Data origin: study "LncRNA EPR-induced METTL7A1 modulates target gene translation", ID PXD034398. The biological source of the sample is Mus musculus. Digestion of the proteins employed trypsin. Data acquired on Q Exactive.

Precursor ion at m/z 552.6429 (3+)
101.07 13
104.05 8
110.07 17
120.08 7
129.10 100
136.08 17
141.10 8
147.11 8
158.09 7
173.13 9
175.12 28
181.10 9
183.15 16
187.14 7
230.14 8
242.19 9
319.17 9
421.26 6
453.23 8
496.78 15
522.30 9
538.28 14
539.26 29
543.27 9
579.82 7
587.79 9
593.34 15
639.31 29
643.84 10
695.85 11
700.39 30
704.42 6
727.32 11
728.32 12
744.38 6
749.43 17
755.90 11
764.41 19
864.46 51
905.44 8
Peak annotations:
- 175.12: y1+
- 230.14: y3++
- 522.30: y9++
- 579.82: y10++
- 643.84: y11++
- 700.39: y12++
- 764.41: y13++
- 158.09: y1-NH3+
- 755.90: y13-NH3++
- 120.08: b2-H2O++
- 101.07: Imm-Q
Peptide call: KQLQDIATLADQRR (confidence 0.99)
Formula: C69H122N24O23; Calculated mass: 1654.9115 Da; Precursor mass error: -2.8 ppm; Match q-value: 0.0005; From protein: Importin-7 (Ipo7, Q9EPL8); Residues: 990-1003; Species: Mus musculus; Order not shown by the fragments: I6-D11, Q12-R13